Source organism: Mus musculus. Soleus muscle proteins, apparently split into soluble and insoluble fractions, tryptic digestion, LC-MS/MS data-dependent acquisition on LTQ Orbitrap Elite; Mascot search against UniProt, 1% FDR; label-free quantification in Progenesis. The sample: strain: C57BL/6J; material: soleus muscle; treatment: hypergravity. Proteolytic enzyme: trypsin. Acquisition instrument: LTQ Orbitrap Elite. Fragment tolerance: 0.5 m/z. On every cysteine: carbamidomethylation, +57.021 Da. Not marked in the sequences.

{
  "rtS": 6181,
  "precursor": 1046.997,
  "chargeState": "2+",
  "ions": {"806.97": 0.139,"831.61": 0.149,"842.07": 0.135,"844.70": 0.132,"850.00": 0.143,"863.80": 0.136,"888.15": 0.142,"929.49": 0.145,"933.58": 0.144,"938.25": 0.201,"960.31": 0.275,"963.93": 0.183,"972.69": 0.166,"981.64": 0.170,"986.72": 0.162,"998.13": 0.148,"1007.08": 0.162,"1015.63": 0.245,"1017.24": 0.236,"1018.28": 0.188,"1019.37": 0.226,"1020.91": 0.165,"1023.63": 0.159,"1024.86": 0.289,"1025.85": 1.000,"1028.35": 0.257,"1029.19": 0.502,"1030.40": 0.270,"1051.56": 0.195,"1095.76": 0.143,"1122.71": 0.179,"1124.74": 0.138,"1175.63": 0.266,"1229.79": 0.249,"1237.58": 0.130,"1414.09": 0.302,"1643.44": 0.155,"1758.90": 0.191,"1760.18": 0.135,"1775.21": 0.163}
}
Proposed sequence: [+43.0058]-YKAISEELDHALNDMTSI
Confidence: very weak
Alternative assignments: YK[+43.0058]AISEELDHALNDMTSI (very weak)
The doubt is over which residue is modified.
Marked peaks for the first candidate: 844.70 -> y15++, 938.25 -> b16++, 981.64 -> b17++, 1229.79 -> y11 or b10, 1414.09 -> b12, 1758.90 -> y16